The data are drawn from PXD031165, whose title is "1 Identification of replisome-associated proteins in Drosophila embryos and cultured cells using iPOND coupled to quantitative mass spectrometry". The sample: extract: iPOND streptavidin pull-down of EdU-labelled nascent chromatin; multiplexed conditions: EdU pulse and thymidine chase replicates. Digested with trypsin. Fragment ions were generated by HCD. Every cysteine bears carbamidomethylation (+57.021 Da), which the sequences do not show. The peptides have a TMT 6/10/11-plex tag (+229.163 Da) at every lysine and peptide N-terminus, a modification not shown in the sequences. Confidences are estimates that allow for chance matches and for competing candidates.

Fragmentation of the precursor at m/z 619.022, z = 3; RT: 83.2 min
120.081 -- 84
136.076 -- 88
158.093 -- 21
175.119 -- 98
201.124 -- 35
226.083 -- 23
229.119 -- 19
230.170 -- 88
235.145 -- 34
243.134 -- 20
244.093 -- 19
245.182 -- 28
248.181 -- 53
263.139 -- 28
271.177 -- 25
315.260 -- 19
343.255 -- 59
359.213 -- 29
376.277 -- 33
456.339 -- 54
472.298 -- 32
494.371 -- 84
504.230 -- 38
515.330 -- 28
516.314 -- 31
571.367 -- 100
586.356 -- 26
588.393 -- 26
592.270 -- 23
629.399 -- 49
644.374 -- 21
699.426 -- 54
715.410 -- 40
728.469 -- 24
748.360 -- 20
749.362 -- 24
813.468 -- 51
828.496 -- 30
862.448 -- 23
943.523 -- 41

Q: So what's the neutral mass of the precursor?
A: 1854.044 Da, calculated as (m/z − 1.00728) × 3.

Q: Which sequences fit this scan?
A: LLDQNVDLAENLIR
Match probability: 0.99

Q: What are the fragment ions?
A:
ion	m/z
y1	175.12
y4	515.33
y5	644.37
y6	715.41
y7	828.50
y8	943.52
b1	343.26
b2	456.34
b3	571.37
b4	699.43
b5	813.47
y1-NH3	158.09
y2-NH3	271.18
a1	315.26
intact tag	230.17

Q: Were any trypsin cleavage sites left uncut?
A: None were missed.

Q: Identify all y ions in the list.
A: y1, y4, y5, y6, y7 and y8.